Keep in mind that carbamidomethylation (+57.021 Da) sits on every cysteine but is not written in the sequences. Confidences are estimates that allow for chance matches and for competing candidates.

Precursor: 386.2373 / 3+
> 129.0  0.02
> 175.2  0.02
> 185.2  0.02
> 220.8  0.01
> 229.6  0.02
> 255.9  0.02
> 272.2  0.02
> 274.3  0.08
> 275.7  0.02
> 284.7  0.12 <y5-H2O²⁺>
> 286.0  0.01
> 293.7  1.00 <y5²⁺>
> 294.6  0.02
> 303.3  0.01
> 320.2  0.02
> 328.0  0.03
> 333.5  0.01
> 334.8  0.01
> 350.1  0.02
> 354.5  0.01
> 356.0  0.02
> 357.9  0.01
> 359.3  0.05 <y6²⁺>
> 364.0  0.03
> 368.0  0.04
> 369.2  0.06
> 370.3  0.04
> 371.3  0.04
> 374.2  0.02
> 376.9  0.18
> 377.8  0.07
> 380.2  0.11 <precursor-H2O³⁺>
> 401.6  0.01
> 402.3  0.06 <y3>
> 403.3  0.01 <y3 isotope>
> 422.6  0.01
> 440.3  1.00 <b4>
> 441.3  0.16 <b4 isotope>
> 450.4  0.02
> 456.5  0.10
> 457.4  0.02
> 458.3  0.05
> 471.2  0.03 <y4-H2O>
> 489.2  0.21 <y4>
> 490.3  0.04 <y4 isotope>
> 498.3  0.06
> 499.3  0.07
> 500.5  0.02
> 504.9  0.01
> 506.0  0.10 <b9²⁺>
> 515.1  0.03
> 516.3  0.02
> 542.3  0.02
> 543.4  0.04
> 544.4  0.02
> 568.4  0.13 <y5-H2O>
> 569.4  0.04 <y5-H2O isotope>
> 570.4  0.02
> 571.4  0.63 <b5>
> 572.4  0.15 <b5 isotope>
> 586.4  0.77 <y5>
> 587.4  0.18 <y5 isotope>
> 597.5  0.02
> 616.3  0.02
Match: RVIAMPSVRK [firm]
Mods: none; Matched intensity: 77%; Cleavages seen: 5 of 9; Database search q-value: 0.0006; From protein: Dihydrolipoyllysine-residue acetyltransferase component of pyruvate dehydrogenase complex (pdhC, P21883); Position in protein: 139-148; Neutral mass: 1155.690 Da

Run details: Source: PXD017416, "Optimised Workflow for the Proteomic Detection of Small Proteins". Organism(s): Bacillus subtilis subsp. subtilis str. 168. Recorded for this sample: strain: 168 trp+; material: cells (intracellular proteins); extract: Lys-C digest; method: LTQ Orbitrap Elite, CID. The spectra were recorded with CID fragmentation. MS2 resolution: low (0.5 m/z tolerance).